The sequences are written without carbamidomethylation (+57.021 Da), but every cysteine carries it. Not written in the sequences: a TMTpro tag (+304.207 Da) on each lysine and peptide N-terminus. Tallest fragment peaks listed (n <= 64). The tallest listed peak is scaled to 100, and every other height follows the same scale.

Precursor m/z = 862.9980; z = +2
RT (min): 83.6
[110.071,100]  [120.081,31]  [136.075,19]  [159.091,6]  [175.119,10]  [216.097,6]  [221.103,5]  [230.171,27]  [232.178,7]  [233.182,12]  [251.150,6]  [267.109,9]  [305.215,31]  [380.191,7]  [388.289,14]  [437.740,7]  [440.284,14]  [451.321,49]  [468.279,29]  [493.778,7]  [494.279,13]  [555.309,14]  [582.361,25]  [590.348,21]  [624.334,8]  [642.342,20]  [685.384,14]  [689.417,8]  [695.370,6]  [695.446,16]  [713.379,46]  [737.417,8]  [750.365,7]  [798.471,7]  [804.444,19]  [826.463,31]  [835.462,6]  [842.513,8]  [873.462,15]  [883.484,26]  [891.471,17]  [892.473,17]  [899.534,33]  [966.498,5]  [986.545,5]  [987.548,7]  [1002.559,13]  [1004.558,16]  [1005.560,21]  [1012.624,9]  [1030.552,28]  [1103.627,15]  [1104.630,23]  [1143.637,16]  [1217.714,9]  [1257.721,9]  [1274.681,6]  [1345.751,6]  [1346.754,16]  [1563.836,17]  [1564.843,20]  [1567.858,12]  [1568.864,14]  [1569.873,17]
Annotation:
451.321: y1
582.361: y2
695.446: y3
842.513: y4
899.534: y5
1012.624: y6
1257.721: y9
468.279: b1
555.309: b2
642.342: b3
713.379: b4
826.463: b5
883.484: b6
1030.552: b7
1143.637: b8
1274.681: b9
624.334: b3-H2O
695.370: b4-H2O
440.284: a1
685.384: a4
798.471: a5
1002.559: a7
120.081: imm(F)
136.075: imm(Y)
305.215: tag ion
Best candidate: YSSAIGFLMK
ID confidence: 0.99
PTMs: only the fixed ones
Molecular formula: C68[13C]14H131N13[15N]4O20S
Explained intensity: 48%
Cleavages seen: 9 of 9
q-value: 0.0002
Organism: Homo sapiens
Precursor neutral mass: 1723.981 Da
Stretches of unproven order: none

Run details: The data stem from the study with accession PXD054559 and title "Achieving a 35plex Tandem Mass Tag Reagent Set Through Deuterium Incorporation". The sample material stems from Homo sapiens. Experimental condition: material: cells. enzyme=trypsin. Precursor fragmentation: HCD.